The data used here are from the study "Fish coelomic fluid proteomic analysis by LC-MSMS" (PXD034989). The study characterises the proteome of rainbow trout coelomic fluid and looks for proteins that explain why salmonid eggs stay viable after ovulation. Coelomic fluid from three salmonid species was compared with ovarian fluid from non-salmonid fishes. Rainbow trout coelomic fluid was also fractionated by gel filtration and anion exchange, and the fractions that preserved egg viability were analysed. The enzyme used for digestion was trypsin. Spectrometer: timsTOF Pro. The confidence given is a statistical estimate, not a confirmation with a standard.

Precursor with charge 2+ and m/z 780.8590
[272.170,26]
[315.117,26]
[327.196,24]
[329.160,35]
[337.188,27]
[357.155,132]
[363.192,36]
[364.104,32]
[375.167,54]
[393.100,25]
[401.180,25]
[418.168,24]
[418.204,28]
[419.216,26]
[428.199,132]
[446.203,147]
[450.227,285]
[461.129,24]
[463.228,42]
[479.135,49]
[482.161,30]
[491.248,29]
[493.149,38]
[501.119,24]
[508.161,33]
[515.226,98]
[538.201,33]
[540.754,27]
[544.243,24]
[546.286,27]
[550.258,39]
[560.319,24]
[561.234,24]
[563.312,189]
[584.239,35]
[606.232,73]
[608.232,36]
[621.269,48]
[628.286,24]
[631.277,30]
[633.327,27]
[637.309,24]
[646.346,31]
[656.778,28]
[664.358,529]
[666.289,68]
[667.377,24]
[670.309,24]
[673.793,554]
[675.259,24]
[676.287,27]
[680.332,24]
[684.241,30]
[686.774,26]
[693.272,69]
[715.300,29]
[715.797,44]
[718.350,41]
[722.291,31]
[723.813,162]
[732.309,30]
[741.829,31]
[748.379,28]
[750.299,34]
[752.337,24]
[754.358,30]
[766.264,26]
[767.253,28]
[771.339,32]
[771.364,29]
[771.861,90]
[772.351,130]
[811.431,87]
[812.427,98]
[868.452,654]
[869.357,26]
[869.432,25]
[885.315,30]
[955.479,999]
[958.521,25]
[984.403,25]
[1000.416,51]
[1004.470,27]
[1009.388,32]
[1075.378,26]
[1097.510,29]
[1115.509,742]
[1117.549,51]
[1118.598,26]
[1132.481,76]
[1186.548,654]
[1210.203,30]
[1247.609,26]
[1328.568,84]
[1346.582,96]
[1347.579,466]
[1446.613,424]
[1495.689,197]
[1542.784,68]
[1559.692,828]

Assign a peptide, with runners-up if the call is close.
- LTC(cam)AC(cam)SGFTLSSTR - 99%

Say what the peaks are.
y9 955.479 | y10 1115.509 | y8 868.452 | y11 1186.548 | y12^2 673.793 | y6 664.358 | y4 450.227 | y5 563.312 | b4 446.203 | b3-H2O 357.155 | b4-H2O 428.199 | precursor-NH3^2 772.351 | y12 1346.582 | precursor-H2O^2 771.861 | y7 811.431 | y12-H2O 1328.568 | b5 606.232 | b6 693.272 | b3 375.167 | C(cam)AC(cam)S internal 479.135 | y13-NH3^2 715.797 | TC(cam)AC(cam) internal 493.149 | y3 363.192 | b7 750.299 | y6-H2O 646.346 | a7 722.291 | y13-H2O^2 715.300 | y10-H2O 1097.510 | y5-NH3 546.286 | b6-H2O 675.259